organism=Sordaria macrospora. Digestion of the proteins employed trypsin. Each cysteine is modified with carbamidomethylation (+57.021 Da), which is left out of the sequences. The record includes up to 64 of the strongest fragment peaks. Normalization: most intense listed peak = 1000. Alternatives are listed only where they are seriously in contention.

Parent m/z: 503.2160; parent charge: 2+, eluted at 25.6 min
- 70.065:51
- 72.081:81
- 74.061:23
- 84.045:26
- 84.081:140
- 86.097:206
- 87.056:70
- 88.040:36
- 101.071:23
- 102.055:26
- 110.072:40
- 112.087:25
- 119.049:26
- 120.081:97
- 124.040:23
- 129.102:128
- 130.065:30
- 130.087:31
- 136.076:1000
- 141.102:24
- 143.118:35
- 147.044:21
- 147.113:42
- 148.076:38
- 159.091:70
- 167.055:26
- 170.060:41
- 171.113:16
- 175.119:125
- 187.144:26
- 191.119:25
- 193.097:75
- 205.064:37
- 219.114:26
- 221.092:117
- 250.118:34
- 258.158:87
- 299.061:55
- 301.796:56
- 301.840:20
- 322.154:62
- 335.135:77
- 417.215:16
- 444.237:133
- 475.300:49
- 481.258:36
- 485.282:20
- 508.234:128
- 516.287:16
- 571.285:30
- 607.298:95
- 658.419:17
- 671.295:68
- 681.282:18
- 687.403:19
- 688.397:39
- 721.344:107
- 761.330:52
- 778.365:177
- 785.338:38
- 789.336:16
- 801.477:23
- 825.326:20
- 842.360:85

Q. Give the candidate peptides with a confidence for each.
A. YGNYWM(+15.99)R (confidence 0.99)

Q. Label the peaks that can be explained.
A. 87.056 imm(N), 112.087 imm(R-NH3), 136.076 imm(Y), 159.091 imm(W), 175.119 y1, 193.097 a2, 221.092 b2, 258.158 y2-CH4SO, 322.154 y2, 335.135 b3, 444.237 y3-CH4SO, 508.234 y3, 607.298 y4-CH4SO, 671.295 y4, 721.344 y5-CH4SO, 778.365 y6-CH4SO, 785.338 y5, 842.360 y6

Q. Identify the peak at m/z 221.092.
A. For m/z 221.092, the assignment is b2: the first 2 residues (YG), charge 1+.

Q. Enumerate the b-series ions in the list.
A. b2 and b3.

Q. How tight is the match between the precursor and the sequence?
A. That is an error of 0.0 ppm, since the calculated m/z is 503.2160.

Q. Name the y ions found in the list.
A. y1, y2, y3, y4, y5 and y6.